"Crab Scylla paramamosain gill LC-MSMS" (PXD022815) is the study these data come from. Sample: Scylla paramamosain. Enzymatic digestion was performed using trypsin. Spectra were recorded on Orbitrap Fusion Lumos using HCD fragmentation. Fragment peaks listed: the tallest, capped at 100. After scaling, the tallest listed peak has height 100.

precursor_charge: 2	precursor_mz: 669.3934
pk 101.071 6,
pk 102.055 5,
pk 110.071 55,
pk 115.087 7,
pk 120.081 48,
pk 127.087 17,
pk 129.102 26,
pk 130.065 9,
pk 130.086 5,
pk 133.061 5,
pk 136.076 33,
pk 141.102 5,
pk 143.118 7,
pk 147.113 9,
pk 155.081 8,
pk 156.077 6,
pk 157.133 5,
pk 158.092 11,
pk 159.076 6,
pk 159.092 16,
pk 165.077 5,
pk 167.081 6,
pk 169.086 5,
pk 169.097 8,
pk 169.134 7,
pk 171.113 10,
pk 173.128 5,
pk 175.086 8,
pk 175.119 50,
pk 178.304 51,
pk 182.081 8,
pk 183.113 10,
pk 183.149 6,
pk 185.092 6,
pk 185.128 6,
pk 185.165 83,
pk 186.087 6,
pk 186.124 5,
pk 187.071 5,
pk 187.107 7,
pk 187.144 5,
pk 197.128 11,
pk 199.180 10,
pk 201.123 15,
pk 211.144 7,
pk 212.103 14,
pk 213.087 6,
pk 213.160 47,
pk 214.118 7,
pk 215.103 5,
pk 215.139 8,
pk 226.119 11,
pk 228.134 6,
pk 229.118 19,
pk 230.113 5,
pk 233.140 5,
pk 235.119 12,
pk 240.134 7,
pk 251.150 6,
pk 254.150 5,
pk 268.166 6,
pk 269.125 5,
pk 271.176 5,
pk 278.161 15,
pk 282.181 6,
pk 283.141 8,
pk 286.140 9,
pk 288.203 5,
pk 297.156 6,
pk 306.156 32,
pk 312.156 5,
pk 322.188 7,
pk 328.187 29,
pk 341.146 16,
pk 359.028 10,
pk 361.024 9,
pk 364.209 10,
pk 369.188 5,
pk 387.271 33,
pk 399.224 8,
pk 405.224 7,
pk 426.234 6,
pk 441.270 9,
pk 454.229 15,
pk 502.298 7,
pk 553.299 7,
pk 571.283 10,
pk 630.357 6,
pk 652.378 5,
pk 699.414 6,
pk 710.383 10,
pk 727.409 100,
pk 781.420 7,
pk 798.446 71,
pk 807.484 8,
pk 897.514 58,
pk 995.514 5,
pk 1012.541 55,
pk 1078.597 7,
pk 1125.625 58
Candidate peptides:
1) LVLDVAPQDLVR	98%
Matched intensity: 55%; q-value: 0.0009; From protein: Presequence protease, mitochondrial (O3P69_005966, A0AAW0U474); Location: 1235-1246; Observed mass: 1336.772 Da; Order not shown by the fragments: L1-V2, L10-V11
Explained peaks:
- y1, 175.119
- y3, 387.271
- y4, 502.298
- y5, 630.357
- y6, 727.409
- y6(2+), 364.209
- y7, 798.446
- y8, 897.514
- y9, 1012.541
- y10, 1125.625
- b2, 213.160
- b4, 441.270
- y1-NH3, 158.092
- y6-NH3, 710.383
- y7-NH3, 781.420
- y9-NH3, 995.514
- a2, 185.165
- int AP-CO, 141.102
- int VA-CO, 143.118
- int AP, 169.097
- int VA, 171.113
- int DV-CO, 187.107
- int LD-CO, 201.123
- int DV, 215.103
- int PQ, 226.119
- int LD, 229.118
- int VAP, 268.166
- int DVA, 286.140
- int APQ, 297.156
- int VLD, 328.187
- int PQD, 341.146
- int LDVA, 399.224
- int PQDL, 454.229
- int PQDLV, 553.299
- imm(Q), 101.071